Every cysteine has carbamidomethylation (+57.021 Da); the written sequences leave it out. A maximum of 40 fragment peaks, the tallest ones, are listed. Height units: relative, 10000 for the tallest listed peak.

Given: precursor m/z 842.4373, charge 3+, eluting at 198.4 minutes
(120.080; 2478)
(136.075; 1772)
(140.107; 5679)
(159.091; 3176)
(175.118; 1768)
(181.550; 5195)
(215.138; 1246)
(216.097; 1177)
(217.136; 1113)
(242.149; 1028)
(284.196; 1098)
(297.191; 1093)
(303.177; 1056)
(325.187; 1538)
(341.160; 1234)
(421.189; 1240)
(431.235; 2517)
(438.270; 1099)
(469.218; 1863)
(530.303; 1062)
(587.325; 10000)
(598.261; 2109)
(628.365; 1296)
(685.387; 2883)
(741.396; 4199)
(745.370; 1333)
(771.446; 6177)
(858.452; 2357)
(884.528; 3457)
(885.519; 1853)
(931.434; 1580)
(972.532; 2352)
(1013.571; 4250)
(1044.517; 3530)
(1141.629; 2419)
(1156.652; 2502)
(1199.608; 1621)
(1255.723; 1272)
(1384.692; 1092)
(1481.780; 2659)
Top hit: GEPGGILCFLPGWQEIK(+56.03)GVQQR
Estimated confidence: 0.90
Modifications: propionylation on K17
Theoretical neutral mass: 2524.2897 Da
Cleavages seen: 11 of 21
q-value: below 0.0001
Protein: ATP-dependent RNA helicase DHX30 (DHX30, Q7L2E3)
Position in protein: 666-687
Observed mass: 2524.290 Da
Matched peaks: y1 (175.118) | y2 (303.177) | y3 (431.235) | y4 (530.303) | y5 (587.325) | y6 (771.446) | y7 (884.528) | y8 (1013.571) | y9 (1141.629) | y12 (1481.780) | y12^2 (741.396) | b9 (931.434) | b10 (1044.517) | int(K(+56.03)G) (242.149) | int(GIL) (284.196) | int(PGGI) (325.187) | int(PGW) (341.160) | int(LCF) (421.189) | int(PGGIL) (438.270) | int(PGWQ) (469.218) | int(PGWQE) (598.261) | F immonium (120.080) | W immonium (159.091)

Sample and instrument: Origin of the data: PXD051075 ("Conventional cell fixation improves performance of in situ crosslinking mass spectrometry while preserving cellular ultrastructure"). Species listed for the study: Escherichia coli and Homo sapiens. Experimental condition: strain: A549; material: cells; treatment: 4% formaldehyde fixation; dose: 1 mM labeling reagent; time: 30 min labeling; medium: Ham's F-12K with 10% FBS. Proteins were subjected to digestion with trypsin. Data were collected with HCD fragmentation on Orbitrap Eclipse.